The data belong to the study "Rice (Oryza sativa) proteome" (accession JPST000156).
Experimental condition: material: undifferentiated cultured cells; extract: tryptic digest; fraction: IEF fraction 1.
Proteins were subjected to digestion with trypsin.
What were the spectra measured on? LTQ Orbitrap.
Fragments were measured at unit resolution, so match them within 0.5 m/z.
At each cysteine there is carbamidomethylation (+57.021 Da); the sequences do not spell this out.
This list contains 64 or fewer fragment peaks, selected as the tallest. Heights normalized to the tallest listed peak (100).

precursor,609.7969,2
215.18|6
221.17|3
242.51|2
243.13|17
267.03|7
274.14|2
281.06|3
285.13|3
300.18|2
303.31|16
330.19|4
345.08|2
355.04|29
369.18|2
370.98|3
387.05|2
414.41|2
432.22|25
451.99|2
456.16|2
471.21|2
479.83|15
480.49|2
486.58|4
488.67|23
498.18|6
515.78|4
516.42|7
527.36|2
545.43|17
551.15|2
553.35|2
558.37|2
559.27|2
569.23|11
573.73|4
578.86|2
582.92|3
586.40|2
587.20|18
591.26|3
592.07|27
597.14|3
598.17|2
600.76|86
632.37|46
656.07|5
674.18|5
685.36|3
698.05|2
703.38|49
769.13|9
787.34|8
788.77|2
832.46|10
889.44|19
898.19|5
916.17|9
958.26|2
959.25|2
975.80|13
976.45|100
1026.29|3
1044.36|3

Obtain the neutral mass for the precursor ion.
Result 1217.579 Da; calc: (m/z − 1.00728) × 2.

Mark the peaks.
303.31: y2 +QR, 432.22: y3 +E, 545.43: y4 +L, 632.37: y5 +S, 703.38: y6 +A, 832.46: y7 +E, 889.44: y8 +G, 976.45: y9 +S, 488.67: y9++, 243.13: b2 +LE, 330.19: b3 +S, 587.20: b6 +GEA, 674.18: b7 +S, 787.34: b8 +L, 1044.36: b10 +EQ, 285.13: y2-H2O, 527.36: y4-H2O, 685.36: y6-H2O, 479.83: y9-H2O++, 369.18: b4-H2O, 498.18: b5-H2O, 569.23: b6-H2O, 215.18: a2, 600.76: parent-H2O++

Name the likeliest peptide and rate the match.
LESGEASLEQR (very strong, 99%)